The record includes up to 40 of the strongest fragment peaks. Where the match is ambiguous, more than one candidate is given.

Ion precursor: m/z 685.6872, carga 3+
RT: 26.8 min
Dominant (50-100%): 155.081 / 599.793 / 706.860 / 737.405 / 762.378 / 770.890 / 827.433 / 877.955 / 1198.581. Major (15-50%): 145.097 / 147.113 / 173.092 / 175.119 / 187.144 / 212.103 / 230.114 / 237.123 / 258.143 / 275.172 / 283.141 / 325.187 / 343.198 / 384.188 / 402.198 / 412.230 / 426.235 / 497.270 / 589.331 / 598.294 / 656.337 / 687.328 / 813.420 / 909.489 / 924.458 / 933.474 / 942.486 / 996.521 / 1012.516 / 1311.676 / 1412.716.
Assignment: ATQTLQTLGEAQSKGEHQK (0.99)
Elemental formula: C85H143N27O32 | Calculated monoisotopic mass: 2054.0392 Da | Explained intensity: 77% | Bonds covered: 13 of 18 | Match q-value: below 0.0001 | Protein's organism: Mus musculus | Observed mass: 2054.040 Da | Residues whose order the peaks leave open: A1-T2, G9-E10, A11-Q12, S13-K14, G15-E16
Matched peaks: 762.378 y(14)-NH3++, 877.955 y(16)++, 706.860 y(13)++, 827.433 y(15)++, 770.890 y(14)++, 1198.581 y(11), 155.081 b(2)-H2O, 599.793 y(11)++, 230.114 internal TQ, 212.103 internal TQ-H2O, 656.337 y(12)++, 598.294 y(5), 384.188 b(4)-H2O, 283.141 b(3)-H2O, 933.474 y(17)-NH3++, 145.097 a(2), 813.420 y(7), 173.092 b(2), 1012.516 y(9), 924.458 y(8)-NH3, 412.230 y(3), 402.198 b(4), 343.198 internal QTL, 147.113 y(1), 258.143 y(2)-NH3, 497.270 b(5)-H2O, 325.187 internal QTL-H2O, 275.172 y(2), 1412.716 y(13), 1311.676 y(12)

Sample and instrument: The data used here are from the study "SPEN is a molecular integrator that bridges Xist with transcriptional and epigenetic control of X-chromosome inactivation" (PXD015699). The sample comes from Mus musculus. Conditions of this sample: material: nuclear extract; extract: GFP-trap immunoprecipitate. Cleavage enzyme: trypsin. The instrument was Q Exactive HF-X, and the fragmentation method was HCD.